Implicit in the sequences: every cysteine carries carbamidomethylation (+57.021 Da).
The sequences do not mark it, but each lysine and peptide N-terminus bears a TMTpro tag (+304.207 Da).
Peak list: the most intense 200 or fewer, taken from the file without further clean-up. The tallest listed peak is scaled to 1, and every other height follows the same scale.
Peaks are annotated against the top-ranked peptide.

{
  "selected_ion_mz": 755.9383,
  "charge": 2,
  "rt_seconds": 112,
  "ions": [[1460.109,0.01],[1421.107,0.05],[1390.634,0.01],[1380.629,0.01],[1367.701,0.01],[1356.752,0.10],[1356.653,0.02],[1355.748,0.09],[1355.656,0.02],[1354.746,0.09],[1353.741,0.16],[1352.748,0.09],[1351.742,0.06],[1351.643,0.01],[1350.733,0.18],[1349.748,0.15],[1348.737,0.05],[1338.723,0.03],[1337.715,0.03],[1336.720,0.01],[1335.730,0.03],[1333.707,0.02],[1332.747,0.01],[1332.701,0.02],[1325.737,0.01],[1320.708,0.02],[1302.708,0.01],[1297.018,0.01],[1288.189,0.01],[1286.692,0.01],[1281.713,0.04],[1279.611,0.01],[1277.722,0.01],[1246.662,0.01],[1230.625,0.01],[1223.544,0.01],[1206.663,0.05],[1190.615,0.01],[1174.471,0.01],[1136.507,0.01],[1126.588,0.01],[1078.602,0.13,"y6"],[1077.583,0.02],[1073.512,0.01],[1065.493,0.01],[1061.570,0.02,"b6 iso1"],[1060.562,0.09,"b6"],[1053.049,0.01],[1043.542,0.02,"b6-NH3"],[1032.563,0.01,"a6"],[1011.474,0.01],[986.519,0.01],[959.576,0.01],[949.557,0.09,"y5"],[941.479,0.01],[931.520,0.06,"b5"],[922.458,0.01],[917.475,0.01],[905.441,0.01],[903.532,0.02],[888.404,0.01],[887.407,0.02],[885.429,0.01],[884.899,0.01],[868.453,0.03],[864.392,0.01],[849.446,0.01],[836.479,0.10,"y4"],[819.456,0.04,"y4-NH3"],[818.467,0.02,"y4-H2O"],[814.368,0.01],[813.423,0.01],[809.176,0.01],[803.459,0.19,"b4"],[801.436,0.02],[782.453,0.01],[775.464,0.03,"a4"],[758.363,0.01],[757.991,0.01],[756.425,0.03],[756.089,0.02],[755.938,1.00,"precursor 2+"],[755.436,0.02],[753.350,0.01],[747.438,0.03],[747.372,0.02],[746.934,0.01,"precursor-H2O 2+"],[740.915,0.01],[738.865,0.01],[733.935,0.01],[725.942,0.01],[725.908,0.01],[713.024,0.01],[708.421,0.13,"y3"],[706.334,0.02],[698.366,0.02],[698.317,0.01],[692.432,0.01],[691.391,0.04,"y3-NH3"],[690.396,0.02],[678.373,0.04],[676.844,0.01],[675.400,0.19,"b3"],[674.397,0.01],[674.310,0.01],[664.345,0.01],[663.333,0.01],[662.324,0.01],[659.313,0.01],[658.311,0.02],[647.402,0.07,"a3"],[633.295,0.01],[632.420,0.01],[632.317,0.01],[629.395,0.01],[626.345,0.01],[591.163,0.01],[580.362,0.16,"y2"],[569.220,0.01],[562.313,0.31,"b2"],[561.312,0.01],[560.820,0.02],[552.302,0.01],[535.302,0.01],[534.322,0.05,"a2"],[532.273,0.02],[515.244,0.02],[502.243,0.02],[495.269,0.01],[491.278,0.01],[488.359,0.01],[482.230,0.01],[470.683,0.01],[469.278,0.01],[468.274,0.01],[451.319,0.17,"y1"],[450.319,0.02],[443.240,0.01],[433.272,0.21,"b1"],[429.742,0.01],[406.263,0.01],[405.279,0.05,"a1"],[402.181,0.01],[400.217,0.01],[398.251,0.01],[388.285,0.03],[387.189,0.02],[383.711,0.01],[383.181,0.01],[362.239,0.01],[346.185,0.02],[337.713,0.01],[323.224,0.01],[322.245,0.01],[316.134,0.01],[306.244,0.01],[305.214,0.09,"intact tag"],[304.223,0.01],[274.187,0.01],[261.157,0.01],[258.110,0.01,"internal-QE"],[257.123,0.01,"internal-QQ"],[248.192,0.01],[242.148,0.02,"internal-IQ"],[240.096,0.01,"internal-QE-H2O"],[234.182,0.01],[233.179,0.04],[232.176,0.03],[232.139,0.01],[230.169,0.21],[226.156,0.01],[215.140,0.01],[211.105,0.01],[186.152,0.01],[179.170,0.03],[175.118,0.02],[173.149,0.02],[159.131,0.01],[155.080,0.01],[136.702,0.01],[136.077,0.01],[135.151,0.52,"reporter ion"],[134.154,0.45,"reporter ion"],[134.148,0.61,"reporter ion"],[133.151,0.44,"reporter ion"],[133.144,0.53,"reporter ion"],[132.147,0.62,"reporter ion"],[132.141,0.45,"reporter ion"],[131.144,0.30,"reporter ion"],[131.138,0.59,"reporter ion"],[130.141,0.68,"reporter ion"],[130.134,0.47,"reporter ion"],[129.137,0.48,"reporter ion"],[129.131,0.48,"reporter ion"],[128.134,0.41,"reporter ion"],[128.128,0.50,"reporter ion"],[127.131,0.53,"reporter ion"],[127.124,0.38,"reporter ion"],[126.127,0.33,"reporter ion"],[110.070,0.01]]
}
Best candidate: QEIQQEK
Match confidence: 0.80
Next best: QELQQEK 0.15
Measured neutral mass: 1509.862 Da

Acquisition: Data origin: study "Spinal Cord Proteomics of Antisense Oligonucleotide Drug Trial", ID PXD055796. In terms of species, the sample is from Homo sapiens. Sample conditions: run type: fraction series; material: spinal cord tissue; extract: high-pH reversed-phase peptide fraction; fraction: 57. Digest: trypsin. Mass spectrometer Orbitrap Astral, fragmentation HCD.